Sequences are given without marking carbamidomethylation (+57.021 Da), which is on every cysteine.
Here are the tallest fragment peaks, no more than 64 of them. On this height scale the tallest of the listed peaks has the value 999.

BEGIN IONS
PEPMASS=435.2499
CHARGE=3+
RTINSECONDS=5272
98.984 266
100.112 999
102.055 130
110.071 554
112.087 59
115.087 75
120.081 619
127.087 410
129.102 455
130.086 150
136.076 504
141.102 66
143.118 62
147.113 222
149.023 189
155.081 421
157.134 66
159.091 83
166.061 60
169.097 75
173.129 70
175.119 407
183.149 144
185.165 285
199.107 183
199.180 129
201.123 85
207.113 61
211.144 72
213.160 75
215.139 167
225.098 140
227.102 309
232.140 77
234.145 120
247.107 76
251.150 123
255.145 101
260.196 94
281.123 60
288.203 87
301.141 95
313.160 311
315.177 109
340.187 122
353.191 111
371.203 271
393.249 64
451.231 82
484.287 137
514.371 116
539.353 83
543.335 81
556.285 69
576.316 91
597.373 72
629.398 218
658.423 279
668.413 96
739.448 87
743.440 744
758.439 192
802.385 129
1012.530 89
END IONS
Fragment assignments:
147.113,y1 +K
234.145,y2 +S
371.203,y3 +H
484.287,y4 +I
597.373,y5 +L
668.413,y6 +A
739.448,y7 +A
155.081,b2 +GP
129.102,y1-H2O
130.086,y1-NH3
353.191,y3-H2O
127.087,a2
340.187,internal-PEL
102.055,imm. E
110.071,imm. H
Assignment: GPAPELAALIHSK
Reliability: secure, 99%
Mods: none | Monoisotopic mass: 1302.7296 Da | Cleavages seen: 8 of 12 | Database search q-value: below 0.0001 | Measured neutral mass: 1302.728 Da

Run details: The material is from Schistosoma mansoni. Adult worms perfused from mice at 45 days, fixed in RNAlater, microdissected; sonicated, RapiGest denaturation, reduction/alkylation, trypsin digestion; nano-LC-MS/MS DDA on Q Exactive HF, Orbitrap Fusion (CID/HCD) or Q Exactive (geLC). Conditions of this sample: material: male head; time: adult, 45 days after mouse infection; sex: male. Protease used: trypsin.